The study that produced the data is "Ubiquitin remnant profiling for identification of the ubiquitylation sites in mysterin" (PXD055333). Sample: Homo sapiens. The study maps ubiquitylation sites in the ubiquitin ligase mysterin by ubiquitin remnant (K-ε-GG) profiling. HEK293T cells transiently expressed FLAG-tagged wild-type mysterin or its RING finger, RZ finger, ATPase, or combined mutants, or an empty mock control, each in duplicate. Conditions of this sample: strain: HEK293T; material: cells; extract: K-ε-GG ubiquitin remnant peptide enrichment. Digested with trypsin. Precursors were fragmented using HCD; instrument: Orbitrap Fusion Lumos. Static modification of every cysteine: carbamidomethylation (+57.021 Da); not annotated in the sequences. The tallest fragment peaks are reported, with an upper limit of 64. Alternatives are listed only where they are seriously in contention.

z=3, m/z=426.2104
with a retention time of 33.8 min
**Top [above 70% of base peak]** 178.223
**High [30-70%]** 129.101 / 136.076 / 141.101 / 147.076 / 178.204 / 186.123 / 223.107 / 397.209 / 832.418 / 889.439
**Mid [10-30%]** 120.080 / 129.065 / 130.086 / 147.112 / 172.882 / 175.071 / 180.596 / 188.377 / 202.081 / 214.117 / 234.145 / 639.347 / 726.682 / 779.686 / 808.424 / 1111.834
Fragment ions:
147.112: y1
234.145: y2
397.209: y3
639.347: y4
889.439: y6
175.071: b2
129.101: y1-H2O
130.086: y1-NH3
147.076: a2
186.123: internal NV-CO
202.081: internal SN
214.117: internal NV
136.076: Y immonium
Best hit: SSNVSYK[+114.0429]YSK
Match confidence: confident, 99%
Molecular formula: C55H85N15O20 | Backbone bonds with an ion: 6 of 9 | Protein match: Cation-independent mannose-6-phosphate receptor (IGF2R, P11717) | Residues: 2346-2355 | Species: Homo sapiens | Precursor neutral mass: 1275.609 Da | Residues the ladder does not order: N3-V4, S5-Y6